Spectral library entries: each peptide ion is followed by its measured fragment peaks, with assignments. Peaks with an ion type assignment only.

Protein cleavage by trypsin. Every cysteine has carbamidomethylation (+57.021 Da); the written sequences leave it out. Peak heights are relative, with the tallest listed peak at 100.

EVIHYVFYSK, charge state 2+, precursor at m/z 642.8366
102.0557 35 a1
110.0719 100 H immonium
120.0814 58 F immonium
129.1028 76 y1-H2O
130.0868 45 y1-NH3
136.0762 65 Y immonium
147.1131 65 y1
201.1236 68 a2
211.1084 20 b2-H2O
216.1349 10 y2-H2O
223.1547 7 IH-CO internal
229.1193 35 b2
234.1457 61 y2
251.1506 20 IH internal
301.1313 9 HY internal
397.2077 18 y3
410.2084 8 YVF internal
461.2499 11 b4-H2O
472.2376 26 y7(2+)
479.2629 10 b4
528.7772 11 y8(2+)
544.2766 31 y4
633.8325 21 parent-H2O(2+)
741.3865 19 b6
806.4166 45 y6
943.4664 39 y7
Confidence: 99%

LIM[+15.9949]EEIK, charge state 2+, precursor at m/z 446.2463
84.0815 5 K-NH3 immonium
86.0971 100 L/I immonium
129.1025 5 y1-H2O
130.0863 6 y1-NH3
147.1129 9 y1
199.1806 60 a2
227.1758 6 b2
260.1968 11 y2
277.0861 6 M[+15.9949]E internal
357.7083 1 y6-CH4SO(2+)
371.2272 2 y3-H2O
389.2387 2 y3
389.7058 5 y6(2+)
406.1266 8 M[+15.9949]EE internal
518.2814 4 y4
519.2114 4 IM[+15.9949]EE internal
601.3217 10 y5-CH4SO
665.3163 8 y5
Confidence: 99%